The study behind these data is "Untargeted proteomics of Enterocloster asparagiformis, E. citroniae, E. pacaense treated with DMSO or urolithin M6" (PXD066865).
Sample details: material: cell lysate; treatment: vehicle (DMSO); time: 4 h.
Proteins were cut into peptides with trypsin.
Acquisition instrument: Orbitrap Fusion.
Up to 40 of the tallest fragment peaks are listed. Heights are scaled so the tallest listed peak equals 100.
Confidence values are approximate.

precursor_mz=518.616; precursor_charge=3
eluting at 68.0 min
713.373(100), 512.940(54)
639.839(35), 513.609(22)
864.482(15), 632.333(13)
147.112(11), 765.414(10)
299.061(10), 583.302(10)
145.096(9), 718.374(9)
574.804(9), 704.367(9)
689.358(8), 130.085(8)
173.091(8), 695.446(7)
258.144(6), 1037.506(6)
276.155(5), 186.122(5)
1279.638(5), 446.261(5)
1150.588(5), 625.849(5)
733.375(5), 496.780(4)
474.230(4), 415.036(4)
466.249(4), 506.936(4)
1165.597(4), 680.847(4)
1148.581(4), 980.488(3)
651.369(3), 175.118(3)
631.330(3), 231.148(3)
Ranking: {"KFIRFETGEGLEK": "almost certain, 99%"}
Chemical formula: C71H112N18O21 | Theoretical neutral mass: 1552.8249 Da | Share of listed intensity explained: 63% | Cleavages seen: 7 of 12 | Neutral mass: 1552.826 Da | Residues whose order the peaks leave open: F2-E6, G8-E9
Interpreted peaks: 147.112 y1+; 276.155 y2+; 446.261 y4+; 632.333 y6+; 733.375 y7+; 713.373 y12++; 1165.597 b10+; 583.302 b10++; 639.839 b11++; 704.367 b12++; 130.085 y1-NH3+; 258.144 y2-H2O+; 186.122 b3-H2O++; 1148.581 b10-NH3+; 631.330 b11-NH3++; 512.940 prec-NH3+++